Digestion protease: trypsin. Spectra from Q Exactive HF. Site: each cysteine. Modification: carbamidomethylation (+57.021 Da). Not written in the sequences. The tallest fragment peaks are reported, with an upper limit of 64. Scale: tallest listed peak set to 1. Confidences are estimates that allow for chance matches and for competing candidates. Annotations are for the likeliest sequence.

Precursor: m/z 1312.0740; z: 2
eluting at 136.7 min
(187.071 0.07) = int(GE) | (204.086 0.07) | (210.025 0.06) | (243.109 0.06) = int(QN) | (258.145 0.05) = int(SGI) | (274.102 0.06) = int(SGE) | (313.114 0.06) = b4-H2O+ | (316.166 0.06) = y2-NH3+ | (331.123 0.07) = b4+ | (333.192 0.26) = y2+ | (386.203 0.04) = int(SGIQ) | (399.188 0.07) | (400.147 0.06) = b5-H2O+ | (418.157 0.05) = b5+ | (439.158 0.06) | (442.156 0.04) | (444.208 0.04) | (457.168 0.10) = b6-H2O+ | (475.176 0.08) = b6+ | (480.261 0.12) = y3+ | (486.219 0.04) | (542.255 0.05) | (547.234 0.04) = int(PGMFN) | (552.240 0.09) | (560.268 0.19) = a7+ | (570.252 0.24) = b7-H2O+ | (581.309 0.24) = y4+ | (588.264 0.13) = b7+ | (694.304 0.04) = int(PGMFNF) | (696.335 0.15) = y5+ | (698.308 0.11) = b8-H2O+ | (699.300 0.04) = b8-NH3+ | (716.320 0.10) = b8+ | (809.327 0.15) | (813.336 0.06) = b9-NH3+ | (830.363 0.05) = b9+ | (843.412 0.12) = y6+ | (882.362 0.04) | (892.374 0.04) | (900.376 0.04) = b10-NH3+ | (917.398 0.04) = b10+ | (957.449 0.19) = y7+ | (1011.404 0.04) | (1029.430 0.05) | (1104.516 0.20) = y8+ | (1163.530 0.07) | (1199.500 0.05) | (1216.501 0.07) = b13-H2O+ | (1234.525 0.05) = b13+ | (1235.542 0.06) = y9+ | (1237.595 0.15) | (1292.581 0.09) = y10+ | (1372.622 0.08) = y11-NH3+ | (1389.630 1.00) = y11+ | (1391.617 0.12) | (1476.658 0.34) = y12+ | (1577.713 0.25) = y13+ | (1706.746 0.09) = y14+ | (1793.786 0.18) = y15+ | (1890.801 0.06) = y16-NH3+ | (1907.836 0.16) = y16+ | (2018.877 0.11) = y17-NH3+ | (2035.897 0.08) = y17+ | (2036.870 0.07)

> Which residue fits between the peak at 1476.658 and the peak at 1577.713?
The two peaks differ by 101.055; this matches threonine (T), residue mass 101.048.

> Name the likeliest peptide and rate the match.
GSGESGIQNSETSPGMFNFDTFWK - 99%